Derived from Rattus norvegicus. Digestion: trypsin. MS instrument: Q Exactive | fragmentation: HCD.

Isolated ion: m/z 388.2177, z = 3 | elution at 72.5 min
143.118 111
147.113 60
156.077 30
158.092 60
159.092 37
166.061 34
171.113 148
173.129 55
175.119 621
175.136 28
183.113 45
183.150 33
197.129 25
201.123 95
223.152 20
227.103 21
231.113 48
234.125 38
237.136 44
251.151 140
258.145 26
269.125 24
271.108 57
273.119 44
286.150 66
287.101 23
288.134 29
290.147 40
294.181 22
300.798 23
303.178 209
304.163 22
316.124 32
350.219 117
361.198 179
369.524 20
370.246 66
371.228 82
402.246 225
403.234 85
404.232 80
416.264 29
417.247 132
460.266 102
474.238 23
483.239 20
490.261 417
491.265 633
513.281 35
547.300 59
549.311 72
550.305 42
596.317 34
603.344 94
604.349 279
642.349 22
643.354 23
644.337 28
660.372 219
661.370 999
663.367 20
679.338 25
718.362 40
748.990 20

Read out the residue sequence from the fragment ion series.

The precursor's neutral mass is 1161.631 Da, given m/z 388.2177 and charge 3+.

Series: y; read from: C-terminus; start: water plus a proton (19.018):
y1 175.119: +156.101 = R
y2 303.178: +128.059 = Q
y3 402.246: +99.068 = V
y4 549.311: +147.065 = F
How far from the last y ion to MH+? 613.33 = an unread stretch

In the b series, reading runs from the N-terminus and begins at a proton (1.007):
b2 251.151: +250.144 = a gap consistent with H + L/I
b3 350.219: +99.068 = V
b4 513.281: +163.062 = Y

Joining the ladders at b 513.281 and y 549.311: 101.05 = T

From these steps alone: (250.144 Da)VYTFVQR.

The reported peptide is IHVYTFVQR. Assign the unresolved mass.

250.144: IH, 250.143 by calculation
Its calculated mass is 1161.629 Da, and the precursor gives 1161.631.

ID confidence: 99%
Peaks accounted for:
mz,ion
158.09,y1-NH3
175.12,y1
223.15,a2
251.15,b2
286.15,y2-NH3
303.18,y2
350.22,b3
402.25,y3
513.28,b4
549.31,y4
596.32,b5-H2O